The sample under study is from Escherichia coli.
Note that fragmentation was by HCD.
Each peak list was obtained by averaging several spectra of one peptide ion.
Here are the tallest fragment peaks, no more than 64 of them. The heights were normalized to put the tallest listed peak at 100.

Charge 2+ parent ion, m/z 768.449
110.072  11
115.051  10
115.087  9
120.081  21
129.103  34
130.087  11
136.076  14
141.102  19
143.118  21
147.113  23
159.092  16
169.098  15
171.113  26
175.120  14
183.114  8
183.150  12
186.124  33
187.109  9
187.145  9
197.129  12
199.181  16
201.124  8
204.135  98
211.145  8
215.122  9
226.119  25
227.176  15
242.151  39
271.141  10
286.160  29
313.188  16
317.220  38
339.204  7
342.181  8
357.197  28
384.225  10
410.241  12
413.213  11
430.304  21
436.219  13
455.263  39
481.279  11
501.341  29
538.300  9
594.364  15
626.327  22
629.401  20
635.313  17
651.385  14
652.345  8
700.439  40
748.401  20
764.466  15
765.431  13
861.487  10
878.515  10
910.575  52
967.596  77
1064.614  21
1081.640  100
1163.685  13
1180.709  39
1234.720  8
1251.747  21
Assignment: (carb)-AVAAVNGPIAQALIGK
Reliability: 99%
Mods: carbamylation on the N-terminus
Elemental formula: C68H118N20O20
Monoisotopic mass: 1534.8831 Da
Intensity explained: 72%
Backbone bonds with an ion: 13 of 15
Protein: Enolase (eno, P0A6P9)
Taxon: Escherichia coli
Matched peaks: 115.051 -> b1 | 129.103 -> y1-H2O | 130.087 -> y1-NH3 | 143.118 -> int VA-CO | 147.113 -> y1 | 171.113 -> int VA | 183.150 -> int PI-CO | 186.124 -> a2 | 187.109 -> y2-NH3 | 199.181 -> int LI-CO | 204.135 -> y2 | 211.145 -> int PI | 227.176 -> int LI | 242.151 -> int VAA | 271.141 -> int VNG | 313.188 -> int IAQ | 317.220 -> y3 | 339.204 -> int GPIA | 342.181 -> int AVNG | 384.225 -> int IAQA | 410.241 -> int PIAQ | 430.304 -> y4 | 455.263 -> b5 | 481.279 -> int PIAQA | 501.341 -> y5 | 594.364 -> int PIAQAL | 626.327 -> b7 | 629.401 -> y6 | 700.439 -> y7 | 910.575 -> y9 | 967.596 -> y10 | 1064.614 -> y11-NH3 | 1081.640 -> y11 | 1163.685 -> y12-NH3 | 1180.709 -> y12 | 1234.720 -> y13-NH3 | 1251.747 -> y13